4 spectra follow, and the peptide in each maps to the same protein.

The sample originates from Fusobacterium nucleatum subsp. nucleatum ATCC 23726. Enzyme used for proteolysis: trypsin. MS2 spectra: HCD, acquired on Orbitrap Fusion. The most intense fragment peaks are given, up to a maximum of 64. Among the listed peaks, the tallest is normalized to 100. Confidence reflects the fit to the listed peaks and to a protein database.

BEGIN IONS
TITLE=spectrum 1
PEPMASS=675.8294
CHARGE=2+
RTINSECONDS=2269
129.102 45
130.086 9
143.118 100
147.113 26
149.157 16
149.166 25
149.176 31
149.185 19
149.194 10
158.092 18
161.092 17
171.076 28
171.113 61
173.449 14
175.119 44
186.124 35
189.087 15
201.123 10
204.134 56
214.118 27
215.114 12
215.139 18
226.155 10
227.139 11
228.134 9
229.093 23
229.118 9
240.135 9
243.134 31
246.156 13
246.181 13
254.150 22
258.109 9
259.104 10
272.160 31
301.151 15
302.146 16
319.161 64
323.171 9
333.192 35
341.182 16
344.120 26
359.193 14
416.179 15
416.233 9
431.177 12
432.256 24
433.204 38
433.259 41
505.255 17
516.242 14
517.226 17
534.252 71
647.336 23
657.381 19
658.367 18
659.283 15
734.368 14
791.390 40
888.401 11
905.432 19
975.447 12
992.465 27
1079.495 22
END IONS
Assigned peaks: a2 (143.12); y5 (534.25); y3 (319.16); b2 (171.11); y2 (204.13); y1-H2O (129.10); y8 (791.39); y4 (433.20); y2-H2O (186.12); b3 (272.16); int TS-H2O (171.08); y10 (992.47); y1 (147.11); y6 (647.34); b3-H2O (254.15); y11 (1079.50); y9 (905.43); int LT (215.14); y5-NH3 (517.23); int TS-CO (161.09); b4-H2O (341.18); y4-NH3 (416.18); int TS (189.09); y3-H2O (301.15); y7 (734.37); y5-H2O (516.24); b4 (359.19); y10-NH3 (975.45); y9-NH3 (888.40); int SI (201.12); int SNG (259.10); y1-NH3 (130.09)
Possible identities:
1) GLTSSNGSITNN(deam)GK	0.99

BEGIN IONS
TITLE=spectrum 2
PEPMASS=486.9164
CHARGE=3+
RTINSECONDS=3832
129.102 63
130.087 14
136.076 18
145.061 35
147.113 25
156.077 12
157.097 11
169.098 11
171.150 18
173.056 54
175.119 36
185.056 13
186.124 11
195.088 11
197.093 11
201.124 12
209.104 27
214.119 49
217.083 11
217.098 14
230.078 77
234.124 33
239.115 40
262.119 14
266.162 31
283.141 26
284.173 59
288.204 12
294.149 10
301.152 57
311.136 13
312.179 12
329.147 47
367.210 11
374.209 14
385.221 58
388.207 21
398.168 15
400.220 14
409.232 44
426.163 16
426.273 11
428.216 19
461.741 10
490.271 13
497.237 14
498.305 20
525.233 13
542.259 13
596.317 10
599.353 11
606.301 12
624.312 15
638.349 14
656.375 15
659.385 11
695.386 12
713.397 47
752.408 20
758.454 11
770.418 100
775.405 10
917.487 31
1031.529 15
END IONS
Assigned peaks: y8 (770.42); b3 (230.08); y1-H2O (129.10); y2 (284.17); y3 (385.22); a4 (301.15); b2 (173.06); int VN (214.12); b4 (329.15); y7 (713.40); int TH (239.12); a2 (145.06); int NF-CO (234.12); y9 (917.49); y2-H2O (266.16); y1 (147.11); y8-H2O (752.41); y4 (498.31); b5 (428.22); y6 (656.38); y10 (1031.53); int NF (262.12); y1-NH3 (130.09); a5 (400.22); b6 (542.26); b4-H2O (311.14); b6-NH3 (525.23); y7-H2O (695.39); int GV (157.10); y3-H2O (367.21); y5 (599.35); int VN-CO (186.12)
Possible identities:
1) N(deam)GGVVNFGGGTITHK	0.98

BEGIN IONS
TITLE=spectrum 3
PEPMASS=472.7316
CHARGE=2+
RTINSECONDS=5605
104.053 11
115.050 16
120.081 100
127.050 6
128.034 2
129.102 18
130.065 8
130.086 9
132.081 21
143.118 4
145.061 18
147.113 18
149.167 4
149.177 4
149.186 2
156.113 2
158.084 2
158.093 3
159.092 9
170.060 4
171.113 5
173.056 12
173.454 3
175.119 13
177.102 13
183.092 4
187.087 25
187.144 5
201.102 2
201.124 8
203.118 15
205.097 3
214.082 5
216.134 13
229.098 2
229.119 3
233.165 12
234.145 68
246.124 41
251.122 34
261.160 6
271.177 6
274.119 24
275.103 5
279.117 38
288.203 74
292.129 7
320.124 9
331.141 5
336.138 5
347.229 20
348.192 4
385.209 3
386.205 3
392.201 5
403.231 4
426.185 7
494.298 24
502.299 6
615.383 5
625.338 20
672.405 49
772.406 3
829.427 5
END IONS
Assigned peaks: Imm-F (120.08); y2 (234.15); y4 (494.30); y5 (625.34); y3 (347.23); a2 (145.06); y1-H2O (129.10); y1 (147.11); y2-H2O (216.13); b2 (173.06); Imm-M (104.05); b3 (320.12); y1-NH3 (130.09); int FMF (426.19); a3 (292.13); int MFI (392.20); int GFM (336.14); y7 (829.43); int FIS (348.19); y6 (772.41)
Possible identities:
1) N(deam)GFMFISK	0.99

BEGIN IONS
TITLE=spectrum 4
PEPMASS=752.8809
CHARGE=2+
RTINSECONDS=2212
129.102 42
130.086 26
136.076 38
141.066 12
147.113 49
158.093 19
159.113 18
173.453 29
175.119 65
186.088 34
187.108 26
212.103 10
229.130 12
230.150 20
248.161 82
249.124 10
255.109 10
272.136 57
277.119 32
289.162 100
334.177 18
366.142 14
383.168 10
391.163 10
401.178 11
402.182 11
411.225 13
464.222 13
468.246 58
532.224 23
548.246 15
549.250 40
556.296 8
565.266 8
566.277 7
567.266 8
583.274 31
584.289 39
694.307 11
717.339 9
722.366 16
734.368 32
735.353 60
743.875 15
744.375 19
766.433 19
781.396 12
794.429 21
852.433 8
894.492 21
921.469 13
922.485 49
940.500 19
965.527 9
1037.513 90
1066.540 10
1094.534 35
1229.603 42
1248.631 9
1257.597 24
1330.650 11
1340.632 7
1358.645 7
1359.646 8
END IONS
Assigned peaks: b11 (1037.51); y2 (248.16); y4 (468.25); y1 (147.11); b10 (922.49); y1-H2O (129.10); a13 (1229.60); b7 (584.29); Imm-Y (136.08); b12 (1094.53); b3 (186.09); y5 (583.27); y1-NH3 (130.09); b13 (1257.60); a10 (894.49); b9 (794.43); y2-H2O (230.15); a9 (766.43); p-H2O++ M+1 (744.38); a3 (158.09); p-H2O++ (743.88); y3 (411.23); y8 (921.47); a14 (1330.65); y6-NH3 (694.31); a12 (1066.54); y11 (1248.63); a7 (556.30); b7-NH3 (567.27); y5-H2O (565.27); b14 M+1 (1359.65); b14-H2O (1340.63); b14 (1358.65); b7-H2O (566.28)
Possible identities:
1) GGAAGNRPLQN(deam)GYTK	0.99

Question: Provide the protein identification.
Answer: Autotransporter domain-containing protein (HMPREF0397_1414, D5RDX9).